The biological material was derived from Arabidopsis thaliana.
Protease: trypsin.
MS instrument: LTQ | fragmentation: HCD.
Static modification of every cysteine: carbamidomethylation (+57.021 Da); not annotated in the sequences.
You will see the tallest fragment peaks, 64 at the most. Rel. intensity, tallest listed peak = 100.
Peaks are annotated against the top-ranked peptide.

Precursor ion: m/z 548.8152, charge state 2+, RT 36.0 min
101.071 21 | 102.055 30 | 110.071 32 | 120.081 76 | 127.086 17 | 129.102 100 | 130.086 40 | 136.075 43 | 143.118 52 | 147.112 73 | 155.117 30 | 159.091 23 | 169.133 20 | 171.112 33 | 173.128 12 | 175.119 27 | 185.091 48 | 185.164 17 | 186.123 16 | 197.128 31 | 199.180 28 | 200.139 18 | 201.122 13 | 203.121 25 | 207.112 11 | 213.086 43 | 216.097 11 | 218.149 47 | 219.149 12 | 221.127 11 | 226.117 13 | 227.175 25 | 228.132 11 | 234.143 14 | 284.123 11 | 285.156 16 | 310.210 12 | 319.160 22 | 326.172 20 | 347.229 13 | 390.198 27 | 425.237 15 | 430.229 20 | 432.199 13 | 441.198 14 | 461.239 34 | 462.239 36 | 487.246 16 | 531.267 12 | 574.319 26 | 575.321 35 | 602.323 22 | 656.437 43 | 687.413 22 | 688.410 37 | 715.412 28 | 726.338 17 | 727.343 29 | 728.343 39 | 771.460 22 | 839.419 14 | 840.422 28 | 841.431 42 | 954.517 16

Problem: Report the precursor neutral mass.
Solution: The value is 1095.616 Da, the product of (m/z − 1.00728) and 2.

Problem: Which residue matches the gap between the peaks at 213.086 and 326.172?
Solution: Taking the difference yields 113.086, in agreement with leucine or isoleucine (L/I), residue mass 113.084.

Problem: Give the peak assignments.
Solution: {"y1-18": 129.10, "y1-17": 130.09, "y1": 147.11, "a2": 185.09, "b2": 213.09, "y2": 234.14, "b3": 326.17, "y3": 347.23, "b4": 441.20, "y6": 656.44, "y7": 771.46}

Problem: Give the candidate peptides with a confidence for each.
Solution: {"DPLDPVLISK": "near certain"}

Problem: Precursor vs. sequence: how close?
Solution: The theoretical value, m/z 548.8161, yields a relative error of -1.6 ppm.